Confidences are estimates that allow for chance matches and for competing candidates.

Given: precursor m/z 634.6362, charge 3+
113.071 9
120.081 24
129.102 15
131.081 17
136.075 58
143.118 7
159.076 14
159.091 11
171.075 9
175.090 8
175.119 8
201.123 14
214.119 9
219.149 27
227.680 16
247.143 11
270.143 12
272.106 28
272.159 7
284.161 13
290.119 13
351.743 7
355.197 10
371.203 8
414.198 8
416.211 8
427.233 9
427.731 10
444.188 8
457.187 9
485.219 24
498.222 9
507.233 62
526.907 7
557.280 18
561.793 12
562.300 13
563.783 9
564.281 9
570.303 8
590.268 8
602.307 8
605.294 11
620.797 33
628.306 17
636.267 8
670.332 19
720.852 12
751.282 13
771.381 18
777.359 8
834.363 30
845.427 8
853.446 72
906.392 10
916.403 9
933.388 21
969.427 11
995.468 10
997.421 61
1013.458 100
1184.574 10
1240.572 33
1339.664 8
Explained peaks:
| m/z | ion |
|---|---|
| 371.203 | y(3)+ |
| 557.280 | y(4)+ |
| 916.403 | y(7)+ |
| 1013.458 | y(8)+ |
| 507.233 | y(8)++ |
| 563.783 | y(9)++ |
| 1240.572 | y(11)+ |
| 620.797 | y(11)++ |
| 1339.664 | y(12)+ |
| 670.332 | y(12)++ |
| 720.852 | y(13)++ |
| 771.381 | y(14)++ |
| 159.076 | b(2)+ |
| 290.119 | b(3)+ |
| 129.102 | y(1)-H2O+ |
| 270.143 | y(4)-H2O++ |
| 995.468 | y(8)-H2O+ |
| 498.222 | y(8)-H2O++ |
| 272.106 | b(3)-H2O+ |
| 444.188 | b(5)-H2O+ |
| 131.081 | a(2)+ |
| 201.123 | int(TV) |
| 214.119 | int(VGG) |
| 457.187 | int(PC(cam)QA) |
| 159.091 | imm W |
| 564.281 | y(9)++ isotope |
Candidate peptides: {"GTMATTVGGLPC(cam)QAWSHK": "99%"}
Mods: carbamidomethylation on C12
Elemental formula: C81H128N24O25S2
Intensity explained: 45%
Source protein: Hepatocyte growth factor-like protein (MST1, P26927)
Protein positions: 120-137
Residues whose order the peaks leave open: G1-T2, C12-A14, S16-K18

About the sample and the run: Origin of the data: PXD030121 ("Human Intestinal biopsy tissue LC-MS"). The sample was prepared from Homo sapiens. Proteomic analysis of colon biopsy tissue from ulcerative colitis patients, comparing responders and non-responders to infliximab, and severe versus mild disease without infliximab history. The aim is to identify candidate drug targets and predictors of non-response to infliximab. Recorded for this sample: material: colon biopsy tissue; clinical group: severe ulcerative colitis; treatment: none (no infliximab history). The proteins had been digested by trypsin. Instrument used: Orbitrap Exploris 480. Fragmentation used: HCD.